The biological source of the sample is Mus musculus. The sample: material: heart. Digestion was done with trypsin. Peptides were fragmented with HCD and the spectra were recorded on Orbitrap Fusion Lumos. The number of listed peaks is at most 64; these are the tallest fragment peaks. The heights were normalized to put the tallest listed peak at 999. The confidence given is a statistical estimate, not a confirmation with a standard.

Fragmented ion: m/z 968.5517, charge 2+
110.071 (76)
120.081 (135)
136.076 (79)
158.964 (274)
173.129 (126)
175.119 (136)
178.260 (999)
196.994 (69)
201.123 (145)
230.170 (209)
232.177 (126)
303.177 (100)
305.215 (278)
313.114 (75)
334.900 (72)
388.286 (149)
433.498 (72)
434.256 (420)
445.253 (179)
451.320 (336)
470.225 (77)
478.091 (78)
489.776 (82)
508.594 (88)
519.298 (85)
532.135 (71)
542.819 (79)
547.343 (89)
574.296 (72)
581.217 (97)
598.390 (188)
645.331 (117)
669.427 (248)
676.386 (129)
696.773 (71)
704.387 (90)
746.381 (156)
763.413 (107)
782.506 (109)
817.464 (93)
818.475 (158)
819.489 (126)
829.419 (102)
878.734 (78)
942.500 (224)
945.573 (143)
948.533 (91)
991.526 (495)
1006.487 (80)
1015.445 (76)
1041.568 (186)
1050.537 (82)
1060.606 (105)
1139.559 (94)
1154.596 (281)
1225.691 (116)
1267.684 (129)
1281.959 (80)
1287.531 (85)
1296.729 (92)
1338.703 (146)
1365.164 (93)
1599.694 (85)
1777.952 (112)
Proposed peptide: (+304.21)-ELESLDYLAFK(+304.21) [high, 99%]
Calculated monoisotopic mass: 1935.0850 Da | Error: +2.0 ppm | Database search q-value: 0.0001 | From protein: Catenin alpha-3 (Ctnna3, Q65CL1) | Protein positions: 180-190 | Observed mass: 1935.089 Da | Order not shown by the fragments: none
Assignments:
110.071 (76) = unknown
120.081 (135) = immonium F
136.076 (79) = immonium Y
158.964 (274) = unknown
173.129 (126) = unknown
175.119 (136) = unknown
178.260 (999) = unknown
196.994 (69) = unknown
201.123 (145) = unknown
230.170 (209) = unknown
232.177 (126) = unknown
303.177 (100) = unknown
305.215 (278) = intact tag
313.114 (75) = unknown
334.900 (72) = unknown
388.286 (149) = unknown
433.498 (72) = unknown
434.256 (420) = b1
445.253 (179) = unknown
451.320 (336) = y1
470.225 (77) = unknown
478.091 (78) = unknown
489.776 (82) = unknown
508.594 (88) = unknown
519.298 (85) = unknown
532.135 (71) = unknown
542.819 (79) = unknown
547.343 (89) = b2
574.296 (72) = unknown
581.217 (97) = unknown
598.390 (188) = y2
645.331 (117) = unknown
669.427 (248) = y3
676.386 (129) = b3
696.773 (71) = unknown
704.387 (90) = unknown
746.381 (156) = unknown
763.413 (107) = b4
782.506 (109) = y4
817.464 (93) = unknown
818.475 (158) = unknown
819.489 (126) = unknown
829.419 (102) = unknown
878.734 (78) = unknown
942.500 (224) = unknown
945.573 (143) = y5
948.533 (91) = unknown
991.526 (495) = b6
1006.487 (80) = unknown
1015.445 (76) = unknown
1041.568 (186) = unknown
1050.537 (82) = unknown
1060.606 (105) = y6
1139.559 (94) = unknown
1154.596 (281) = b7
1225.691 (116) = unknown
1267.684 (129) = b8
1281.959 (80) = unknown
1287.531 (85) = unknown
1296.729 (92) = unknown
1338.703 (146) = b9
1365.164 (93) = unknown
1599.694 (85) = unknown
1777.952 (112) = unknown